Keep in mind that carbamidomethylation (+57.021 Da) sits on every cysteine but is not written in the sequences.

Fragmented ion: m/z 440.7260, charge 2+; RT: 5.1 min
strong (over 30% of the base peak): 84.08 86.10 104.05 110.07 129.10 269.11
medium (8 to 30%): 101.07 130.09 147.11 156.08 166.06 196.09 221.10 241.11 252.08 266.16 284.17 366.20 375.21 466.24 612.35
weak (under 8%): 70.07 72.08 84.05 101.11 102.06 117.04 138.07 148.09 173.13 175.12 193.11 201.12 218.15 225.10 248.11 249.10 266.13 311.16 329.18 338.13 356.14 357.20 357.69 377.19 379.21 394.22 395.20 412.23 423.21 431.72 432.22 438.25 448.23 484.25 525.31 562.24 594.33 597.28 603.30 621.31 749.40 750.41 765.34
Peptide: MHSLQHK
Probability: 0.99
Competing matches: nothing close
Modified residues: none | Formula: C37H61N13O10S | Theoretical neutral mass: 879.4385 Da | Error: -1.2 ppm | Matched intensity: 78% | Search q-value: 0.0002 | Protein match: Calpain-5 (Capn5, O08688) | Species: Mus musculus
Peak labels: 147.11 (y1 +K); 284.17 (y2 +H); 412.23 (y3 +Q); 525.31 (y4 +L); 612.35 (y5 +S); 749.40 (y6 +H); 375.21 (y6++); 269.11 (b2 +MH); 356.14 (b3 +S); 597.28 (b5 +LQ); 129.10 (y1-H2O); 130.09 (y1-NH3); 266.16 (y2-H2O); 394.22 (y3-H2O); 395.20 (y3-NH3); 594.33 (y5-H2O); 366.20 (y6-H2O++); 338.13 (b3-H2O); 241.11 (a2); 431.72 (parent-H2O++); 173.13 (internal SL-CO); 201.12 (internal SL); 225.10 (internal HS); 266.13 (internal QH); 329.18 (internal SLQ); 379.21 (internal LQH); 466.24 (internal HSLQ); 84.05 (immonium Q-NH3); 84.08 (immonium K-NH3); 86.10 (immonium L/I); 101.07 (immonium Q); 101.11 (immonium K); 104.05 (immonium M); 110.07 (immonium H); 432.22 (parent-H2O++ iso1)

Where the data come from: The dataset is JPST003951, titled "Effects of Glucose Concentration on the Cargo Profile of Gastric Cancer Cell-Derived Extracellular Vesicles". The biological source of the sample is Mus musculus. Experimental condition: strain: GAN-KP gastric cancer cells; material: extracellular vesicles from conditioned medium. The protease used was trypsin. For these measurements the instrument was Q Exactive.